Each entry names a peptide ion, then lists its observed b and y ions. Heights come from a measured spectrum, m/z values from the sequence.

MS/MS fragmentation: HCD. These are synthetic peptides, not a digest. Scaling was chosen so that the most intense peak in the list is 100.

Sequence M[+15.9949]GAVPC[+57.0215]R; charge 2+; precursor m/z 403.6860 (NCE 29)
[
175.119 = 19 y1
205.064 = 31 b2
276.101 = 26 b3
335.150 = 5 y2
375.170 = 2 b4
432.202 = 100 y3
531.271 = 34 y4
602.308 = 18 y5
659.329 = 28 y6
]

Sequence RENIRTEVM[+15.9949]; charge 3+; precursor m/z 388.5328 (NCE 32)
[
166.053 = 24 y1
286.151 = 5 b2
335.193 = 13 b5++
385.717 = 12 b6++
400.194 = 11 b3
450.238 = 100 b7++
499.773 = 6 b8++
513.278 = 4 b4
899.469 = 2 b7
]

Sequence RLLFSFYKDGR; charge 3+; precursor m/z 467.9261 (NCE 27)
[
175.119 = 14 y1
232.140 = 79 y2
238.135 = 22 y4++
309.192 = 7 b5++
319.666 = 44 y5++
347.167 = 60 y3
383.277 = 24 b3
393.201 = 11 y6++
475.262 = 100 y4
530.345 = 38 b4
566.793 = 8 y9++
585.819 = 43 b9++
617.377 = 83 b5
623.335 = 11 y10++
638.326 = 90 y5
764.445 = 88 b6
785.394 = 21 y6
927.509 = 32 b7
]

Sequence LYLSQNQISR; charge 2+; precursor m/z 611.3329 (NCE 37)
[
175.119 = 12 y1
262.151 = 16 y2
277.155 = 52 b2
375.235 = 10 y3
390.239 = 2 b3
503.294 = 10 y4
617.337 = 26 y5
745.395 = 22 y6
832.427 = 100 y7
945.511 = 80 y8
1108.575 = 11 y9
]

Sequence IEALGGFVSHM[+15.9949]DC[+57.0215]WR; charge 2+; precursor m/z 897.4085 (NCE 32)
[
175.119 = 16 y1
243.134 = 87 b2
314.171 = 100 b3
361.198 = 9 y2
427.255 = 4 b4
484.277 = 2 b5
504.195 = 6 y7++
521.229 = 34 y3
541.298 = 4 b6
553.729 = 3 y8++
627.263 = 4 y9++
636.256 = 15 y4
655.774 = 7 y10++
684.285 = 16 y11++
688.366 = 6 b7
740.827 = 12 y12++
776.345 = 17 y13++
783.291 = 10 y5
787.435 = 3 b8
840.867 = 6 y14++
920.350 = 14 y6
1007.382 = 34 y7
1011.526 = 3 b10
1106.451 = 16 y8
1253.519 = 4 y9
1273.588 = 2 b12
1310.541 = 8 y10
1367.562 = 24 y11
1480.646 = 4 y12
1551.683 = 3 y13
]

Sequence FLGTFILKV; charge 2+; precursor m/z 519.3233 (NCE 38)
[
118.086 = 5 y1
246.181 = 100 y2
261.160 = 67 b2
318.181 = 13 b3
359.265 = 48 y3
419.229 = 100 b4
472.349 = 13 y4
619.418 = 10 y5
720.465 = 5 y6
777.487 = 54 y7
890.571 = 12 y8
]

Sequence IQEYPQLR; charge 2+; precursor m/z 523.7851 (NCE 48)
[
175.119 = 100 y1
242.150 = 29 b2
257.161 = 11 y4++
288.203 = 28 y2
416.262 = 16 y3
513.314 = 82 y4
676.378 = 33 y5
805.420 = 16 y6
933.479 = 3 y7
]

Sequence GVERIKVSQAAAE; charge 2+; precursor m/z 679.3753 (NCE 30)
[
148.060 = 17 y1
157.097 = 16 b2
219.098 = 27 y2
361.172 = 10 y4
391.748 = 8 b7++
442.241 = 22 b4
499.293 = 10 b9++
534.812 = 49 b10++
536.809 = 7 y10++
555.325 = 31 b5
570.330 = 100 b11++
605.849 = 61 b12++
683.420 = 31 b6
782.488 = 52 b7
869.520 = 13 b8
997.579 = 23 b9
1068.616 = 18 b10
1139.653 = 12 b11
]

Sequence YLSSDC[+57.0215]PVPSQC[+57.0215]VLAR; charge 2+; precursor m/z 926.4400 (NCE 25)
[
175.119 = 4 y1
246.156 = 5 y2
277.155 = 10 b2
359.240 = 5 y3
364.187 = 4 b3
458.309 = 2 y4
465.745 = 1 y8++
563.805 = 3 y10++
566.246 = 6 b5
618.339 = 4 y5
643.821 = 8 y11++
726.276 = 10 b6
746.398 = 2 y6
788.366 = 7 y14++
833.430 = 3 y7
922.398 = 20 b8
930.483 = 100 y8
1029.551 = 3 y9
1126.604 = 42 y10
1286.634 = 10 y11
1401.661 = 4 y12
1488.693 = 3 y13
1575.725 = 5 y14
]

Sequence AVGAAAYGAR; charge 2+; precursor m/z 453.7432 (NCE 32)
[
171.113 = 21 b2
175.119 = 5 y1
228.134 = 16 b3
299.171 = 3 b4
303.178 = 6 y3
466.241 = 13 y4
537.278 = 19 y5
608.315 = 28 y6
679.352 = 8 y7
736.374 = 100 y8
]

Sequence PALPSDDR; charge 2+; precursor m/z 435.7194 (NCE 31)
[
169.097 = 88 b2
175.119 = 17 y1
282.181 = 14 b3
290.146 = 42 y2
295.132 = 12 y5++
351.674 = 2 y6++
405.173 = 5 y3
492.205 = 8 y4
589.258 = 100 y5
702.342 = 30 y6
773.379 = 29 y7
]

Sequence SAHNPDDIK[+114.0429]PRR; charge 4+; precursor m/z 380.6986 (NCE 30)
[
159.076 = 2 b2
175.119 = 15 y1
205.593 = 2 b4++
214.640 = 5 y3++
296.135 = 27 b3
311.633 = 2 b6++
335.709 = 19 y4++
370.872 = 21 y8+++
392.251 = 66 y5++
410.178 = 36 b4
428.273 = 7 y3
449.225 = 2 b11+++
449.764 = 100 y6++
454.573 = 6 y10+++
478.252 = 3 y11+++
507.278 = 55 y7++
555.804 = 32 y8++
612.826 = 18 y9++
]

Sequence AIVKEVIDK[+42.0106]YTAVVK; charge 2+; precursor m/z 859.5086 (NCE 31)
[
147.113 = 43 y1
185.128 = 79 b2
246.181 = 48 y2
284.197 = 49 b3
345.250 = 15 y3
416.287 = 14 y4
517.334 = 15 y5
541.334 = 52 b5
640.403 = 52 b6
651.869 = 10 b11++
680.398 = 13 y6
717.914 = 88 y12++
753.487 = 35 b7
767.448 = 62 y13++
850.503 = 61 y7
868.514 = 12 b8
965.530 = 69 y8
1078.614 = 88 y9
1177.683 = 83 y10
1306.725 = 100 y11
1373.767 = 12 b12
1434.820 = 30 y12
1533.889 = 14 y13
]